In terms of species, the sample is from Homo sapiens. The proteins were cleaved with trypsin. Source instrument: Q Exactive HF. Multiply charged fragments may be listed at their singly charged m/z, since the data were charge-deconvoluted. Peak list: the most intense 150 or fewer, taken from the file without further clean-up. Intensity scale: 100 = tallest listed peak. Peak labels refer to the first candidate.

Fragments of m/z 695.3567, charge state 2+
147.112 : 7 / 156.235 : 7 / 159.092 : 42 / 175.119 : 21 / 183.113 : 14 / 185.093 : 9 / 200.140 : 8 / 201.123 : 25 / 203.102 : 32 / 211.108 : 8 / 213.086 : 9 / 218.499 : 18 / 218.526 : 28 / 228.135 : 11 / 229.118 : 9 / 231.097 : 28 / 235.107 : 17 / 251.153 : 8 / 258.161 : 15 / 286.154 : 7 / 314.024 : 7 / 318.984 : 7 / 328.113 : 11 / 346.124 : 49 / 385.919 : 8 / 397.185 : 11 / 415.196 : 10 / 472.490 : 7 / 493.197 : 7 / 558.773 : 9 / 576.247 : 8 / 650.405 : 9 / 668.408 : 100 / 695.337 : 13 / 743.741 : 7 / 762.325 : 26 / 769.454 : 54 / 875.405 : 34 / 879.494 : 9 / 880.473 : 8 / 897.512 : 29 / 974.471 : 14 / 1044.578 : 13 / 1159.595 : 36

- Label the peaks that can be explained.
  175.119 -> y1 +R, 668.408 -> y6, 769.454 -> y7 +T, 897.512 -> y8 +Q, 1044.578 -> y9 +F, 231.097 -> b2 +TE, 346.124 -> b3 +D, 493.197 -> b4 +F, 213.086 -> b2-18, 328.113 -> b3-18, 203.102 -> a2, 185.093 -> internal-PS

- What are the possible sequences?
  #1 TEDFQTPSPVLR (very strong, 99%)

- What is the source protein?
  Centrosome-associated protein 350 (CEP350, Q5VT06), residues 2199 to 2210.

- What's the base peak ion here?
  m/z 668.408 corresponds to y6, i.e. the last 6 residues (PSPVLR), charge 1+.

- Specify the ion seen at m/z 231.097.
  The ion at m/z 231.097 is b2, corresponding to the first 2 residues (TE), charge 1+.

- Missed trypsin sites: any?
  No, none.